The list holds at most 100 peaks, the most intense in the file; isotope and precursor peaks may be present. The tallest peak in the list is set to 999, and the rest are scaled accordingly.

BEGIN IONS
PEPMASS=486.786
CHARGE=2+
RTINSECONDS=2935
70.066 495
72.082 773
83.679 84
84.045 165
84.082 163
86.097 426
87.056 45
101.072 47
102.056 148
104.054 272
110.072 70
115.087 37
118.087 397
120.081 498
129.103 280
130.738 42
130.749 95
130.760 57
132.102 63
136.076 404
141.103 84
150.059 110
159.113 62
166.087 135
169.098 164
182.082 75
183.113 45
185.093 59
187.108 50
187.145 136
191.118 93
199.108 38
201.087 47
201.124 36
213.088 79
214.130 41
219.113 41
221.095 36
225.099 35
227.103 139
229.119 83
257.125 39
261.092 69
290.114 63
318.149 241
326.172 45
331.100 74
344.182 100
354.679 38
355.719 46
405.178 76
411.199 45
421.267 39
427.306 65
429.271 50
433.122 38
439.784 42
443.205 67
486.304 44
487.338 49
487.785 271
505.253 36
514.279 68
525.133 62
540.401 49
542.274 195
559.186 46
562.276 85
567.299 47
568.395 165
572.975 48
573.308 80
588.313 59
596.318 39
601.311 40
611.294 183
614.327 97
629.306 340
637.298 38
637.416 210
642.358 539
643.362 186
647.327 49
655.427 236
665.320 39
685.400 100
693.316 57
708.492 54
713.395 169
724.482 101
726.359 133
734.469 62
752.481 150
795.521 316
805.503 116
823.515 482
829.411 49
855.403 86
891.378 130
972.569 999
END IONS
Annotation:
y1 +M	150.059
y2 +A	221.095
y3 +P	318.149
y4 +S	405.178
b2 +GR	214.130
b5 +KLI	568.395
b6 +S	655.427
b7 +P	752.481
b8 +A	823.515
b6-18	637.416
b7-18	734.469
b8-18	805.503
a5	540.401
a7	724.482
a8	795.521
p	972.569
imm(P)	70.066
imm(K-17)	84.082
imm(L/I)	86.097
imm(M)	104.054
Sequence: GRKLISPAM
ID confidence: 99%
Chemical formula: C42H77N13O11S
Calculated mass: 971.5586 Da
Intensity explained: 35%
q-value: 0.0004

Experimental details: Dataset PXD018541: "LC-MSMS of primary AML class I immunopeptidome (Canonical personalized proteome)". Organism: Homo sapiens. Sample conditions: material: xenograft tumor from NSG mouse; clinical group: acute myeloid leukemia; extract: MHC class I peptides. Undigested sample; no protease applied. The instrument was Q Exactive HF.